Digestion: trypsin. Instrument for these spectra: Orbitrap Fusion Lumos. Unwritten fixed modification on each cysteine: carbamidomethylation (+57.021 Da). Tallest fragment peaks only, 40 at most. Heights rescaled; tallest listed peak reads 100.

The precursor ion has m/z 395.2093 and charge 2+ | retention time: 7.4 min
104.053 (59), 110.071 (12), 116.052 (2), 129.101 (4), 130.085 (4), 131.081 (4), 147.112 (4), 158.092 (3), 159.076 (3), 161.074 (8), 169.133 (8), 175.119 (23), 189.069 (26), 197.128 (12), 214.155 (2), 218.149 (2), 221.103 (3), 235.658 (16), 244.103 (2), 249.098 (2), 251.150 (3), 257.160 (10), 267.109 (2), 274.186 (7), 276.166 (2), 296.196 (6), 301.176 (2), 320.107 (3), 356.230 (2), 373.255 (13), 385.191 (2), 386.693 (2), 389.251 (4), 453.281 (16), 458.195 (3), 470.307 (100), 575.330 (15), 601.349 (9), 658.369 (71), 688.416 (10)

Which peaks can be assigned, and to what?
175.119 -> y1 +R, 274.186 -> y2 +V, 373.255 -> y3 +V, 470.307 -> y4 +P, 235.658 -> y4^2, 601.349 -> y5 +M, 301.176 -> y5^2, 658.369 -> y6 +G, 189.069 -> b2 +MG, 320.107 -> b3 +M, 158.092 -> y1-17, 257.160 -> y2-17, 356.230 -> y3-17, 453.281 -> y4-17, 161.074 -> a2, 386.693 -> p-17^2, 169.133 -> int(PV-28), 197.128 -> int(PV), 296.196 -> int(PVV), 385.191 -> int(GMPV), 104.053 -> immonium M

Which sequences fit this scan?
#1 MGMPVVR, very strong, 99%

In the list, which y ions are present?
y1, y2, y3, y4, y5 and y6.

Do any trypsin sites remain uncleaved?
No, none.

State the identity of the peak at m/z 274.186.
m/z 274.186 = y2; the last 2 residues (VR), charge 1+.

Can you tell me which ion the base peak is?
m/z 470.307 is assigned as y4, that is, the last 4 residues (PVVR), charge 1+.